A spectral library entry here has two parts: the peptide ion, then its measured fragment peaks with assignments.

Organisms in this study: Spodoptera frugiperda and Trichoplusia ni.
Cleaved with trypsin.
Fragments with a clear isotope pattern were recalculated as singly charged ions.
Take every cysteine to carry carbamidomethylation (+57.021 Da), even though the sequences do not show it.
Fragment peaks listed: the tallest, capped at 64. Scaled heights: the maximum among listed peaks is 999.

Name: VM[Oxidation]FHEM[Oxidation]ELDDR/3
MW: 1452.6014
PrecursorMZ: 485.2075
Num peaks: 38
120.0812 90 imm(F)
129.1019 80
136.0752 81
147.1127 86
166.0860 616
175.1190 371 y1
178.2355 174
197.1304 66
202.1064 126
203.1177 68
257.1385 86 FH-CO internal
267.1128 112
285.1359 230 FH internal
290.1461 903 y2
343.1779 118
391.7030 468
405.1724 372 y3
414.1736 102
457.8799 74
498.7216 125
499.2310 95
518.2579 289 y4
572.2601 125
613.7712 95
614.2823 81
647.3007 307 y5
685.3450 130
730.3447 125
794.3333 135 y6
859.3818 652 y7-CH4SO
923.3846 319 y7
924.3762 132
1060.4412 682 y8
1152.7112 79
1207.5065 367 y9
1219.4344 72
1290.5498 999 y10-CH4SO
1354.5454 839 y10
Certainty: 0.99

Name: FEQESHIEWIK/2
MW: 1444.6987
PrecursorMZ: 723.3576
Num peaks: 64
120.0810 797 imm(F)
129.1028 370 y1-H2O
130.0645 69
130.0864 365 y1-NH3
147.1131 709 y1
159.0921 287 imm(W)
178.2109 151
225.0984 68 SH internal
240.0975 72 EQ-H2O internal
249.1236 856 a2
258.1080 194 EQ internal
260.1971 440 y2
272.1762 123
277.1184 492 b2
344.1437 112
405.1758 252 b3
446.2764 338 y3
467.2242 204 ESHI internal
491.2925 64
557.3112 74 y4-H2O
567.2896 123
575.3231 305 y4
576.3020 332 y9-H2O²⁺
578.2552 60
596.2719 74
632.3077 57
653.3054 62
679.3525 55
688.4097 244 y5
706.3201 128
707.3063 147
730.3171 138 a6
740.2975 144 b6-H2O
758.3126 328 b6
761.3911 117
766.4017 104
782.3466 59
825.4679 308 y6
826.4577 154
835.3619 52
843.3910 53
853.3666 104
871.3994 374 b7
892.4285 186
893.3788 69
895.4385 63
910.4035 176
912.4927 750 y7
991.5054 199
1000.4353 694 b8
1023.4982 225
1039.4486 108
1041.5323 562 y8
1042.5547 208
1151.5701 450 y9-H2O
1152.5720 701 y9-NH3
1158.5189 255 a9
1169.5917 999 y9
1186.5261 670 b9
1280.6260 286 y10-H2O
1298.6362 113 y10
1298.6493 124
1299.6182 187 b10
1300.6042 123
Certainty: 0.99

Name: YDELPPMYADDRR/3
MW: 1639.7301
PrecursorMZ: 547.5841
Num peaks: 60
120.0809 39
126.0550 43
129.1016 22
136.0757 405 imm(Y)
145.5697 26
147.3969 59
154.0502 42
171.0769 63
175.1189 154 y1
178.2361 61
185.1647 49
189.0872 360
199.0719 29
215.1391 31
217.0824 383
228.1339 147
233.0919 31
245.0757 97
245.1332 34
246.0914 52
251.1025 157 a2
272.1729 26
279.0973 207 b2
331.2204 58 y2
359.1743 123
369.2238 354
408.1409 181 b3
418.2267 37
427.2413 34
434.2449 33
528.6355 39
529.2812 33
530.2747 386
533.3127 191
538.7853 47
549.3158 35
551.7647 43 y9-H2O²⁺
552.2571 114 y9-NH3²⁺
611.3669 45
613.3672 278
656.8488 52
672.8196 50 y11-H2O²⁺
712.3914 204
725.4055 130
728.3948 34
739.3519 43
739.8478 136
790.3124 58
853.4636 306
881.3737 50
913.5223 40
952.5212 184
952.5357 226
1023.4688 207 y8
1065.6084 46
1120.5210 999 y9
1196.6615 396
1233.6155 109 y10
1310.7035 375
1362.6538 267 y11
Certainty: 0.99

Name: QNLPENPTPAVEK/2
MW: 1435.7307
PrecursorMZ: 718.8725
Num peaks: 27
135.3614 25
147.1135 31 y1
162.0628 30
198.0871 48
225.0989 155 b2-H2O
226.0828 75 b2-NH3
227.1029 76 PE internal
243.1095 368 b2
338.1822 65 b3-H2O
339.1695 34 b3-NH3
341.1448 143 PEN internal
356.1931 141 b3
371.0749 34
436.2245 41 b4-NH3
474.9075 44
543.3160 444 y5
597.1851 38
678.3194 35 b6-H2O
710.3675 62 p-NH3²⁺
741.4223 288 y7
855.4625 141 y8
856.4483 47
995.4639 44
1081.5511 999 y10
1184.0433 49
1194.6383 40 y11
1437.7413 471
Certainty: 0.99